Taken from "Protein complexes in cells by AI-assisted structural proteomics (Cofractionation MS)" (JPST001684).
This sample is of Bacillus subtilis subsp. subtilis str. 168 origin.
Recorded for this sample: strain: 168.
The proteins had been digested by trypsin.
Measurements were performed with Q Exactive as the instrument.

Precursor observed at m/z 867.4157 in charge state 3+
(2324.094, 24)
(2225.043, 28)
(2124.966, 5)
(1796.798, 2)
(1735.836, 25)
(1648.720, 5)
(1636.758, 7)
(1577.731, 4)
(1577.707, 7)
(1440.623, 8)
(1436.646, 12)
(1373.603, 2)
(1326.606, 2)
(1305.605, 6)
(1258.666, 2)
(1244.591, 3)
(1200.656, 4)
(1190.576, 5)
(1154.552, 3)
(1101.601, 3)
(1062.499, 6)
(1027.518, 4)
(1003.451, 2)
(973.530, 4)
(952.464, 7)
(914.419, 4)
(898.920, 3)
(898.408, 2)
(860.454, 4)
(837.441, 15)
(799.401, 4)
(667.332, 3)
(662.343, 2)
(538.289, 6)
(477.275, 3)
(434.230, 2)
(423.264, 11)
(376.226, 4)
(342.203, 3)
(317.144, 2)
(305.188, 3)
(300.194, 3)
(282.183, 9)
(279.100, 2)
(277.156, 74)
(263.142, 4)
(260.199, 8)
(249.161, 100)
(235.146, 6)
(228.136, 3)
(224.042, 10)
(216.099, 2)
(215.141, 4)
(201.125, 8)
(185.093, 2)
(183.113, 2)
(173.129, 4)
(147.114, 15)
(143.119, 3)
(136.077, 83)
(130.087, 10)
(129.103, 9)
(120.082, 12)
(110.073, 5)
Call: IYVTTNIFAHNENMDGLEDYLK
Confidence: 0.99
Competing matches: -
Protein's organism: Bacillus subtilis
Precursor neutral mass: 2599.225 Da
Residues whose order the peaks leave open: I1-Y2, T5-I7, E12-M14, G16-L17
Annotation: {"H immonium": 110.07, "F immonium": 120.08, "y1-H2O": 129.10, "y1-NH3": 130.09, "Y immonium": 136.08, "y1": 147.11, "internal-VT-CO": 173.13, "internal-VT-H2O": 183.11, "internal-VT": 201.13, "internal-TN": 216.10, "internal-NI": 228.14, "internal-YV-CO": 235.15, "a2": 249.16, "y2": 260.20, "internal-YV": 263.14, "b2": 277.16, "internal-DY": 279.10, "b3": 376.23, "y3": 423.26, "b4": 477.28, "y4": 538.29, "y5": 667.33, "y7": 837.44, "y15^2": 898.41, "y8": 952.46, "y17-NH3^2": 1003.45, "y18^2": 1062.50, "y11": 1326.61, "y12": 1440.62, "y13": 1577.71, "y14": 1648.72, "y19": 2225.04, "y20": 2324.09}